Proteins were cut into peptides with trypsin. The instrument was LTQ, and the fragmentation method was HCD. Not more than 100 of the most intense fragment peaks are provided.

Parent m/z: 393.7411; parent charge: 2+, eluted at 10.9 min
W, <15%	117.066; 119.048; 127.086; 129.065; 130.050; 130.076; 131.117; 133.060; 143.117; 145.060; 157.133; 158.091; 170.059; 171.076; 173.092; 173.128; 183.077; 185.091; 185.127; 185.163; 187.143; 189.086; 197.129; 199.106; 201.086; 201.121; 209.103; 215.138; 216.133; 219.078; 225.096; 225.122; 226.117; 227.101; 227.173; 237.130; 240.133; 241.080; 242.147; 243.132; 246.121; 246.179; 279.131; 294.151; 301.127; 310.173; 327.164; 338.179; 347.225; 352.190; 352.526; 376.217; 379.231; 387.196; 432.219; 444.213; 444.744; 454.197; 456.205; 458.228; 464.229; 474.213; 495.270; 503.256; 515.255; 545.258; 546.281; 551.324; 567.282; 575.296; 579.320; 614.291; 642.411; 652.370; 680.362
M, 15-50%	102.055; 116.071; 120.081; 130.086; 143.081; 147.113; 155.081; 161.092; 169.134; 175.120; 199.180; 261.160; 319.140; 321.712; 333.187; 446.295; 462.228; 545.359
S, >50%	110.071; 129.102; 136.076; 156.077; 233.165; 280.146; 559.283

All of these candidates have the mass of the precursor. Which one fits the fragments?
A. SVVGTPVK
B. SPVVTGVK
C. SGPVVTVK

SGPVVTVK (C).

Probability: 0.99
Annotated peaks: 129.10 y1-H2O; 147.11 y1; 321.71 y6(2+); 130.09 y1-NH3; 446.30 y4; 545.36 y5; 117.07 a2; 642.41 y6; 145.06 b2; 347.23 y3; 246.18 y2; 215.14 y4-NH3(2+)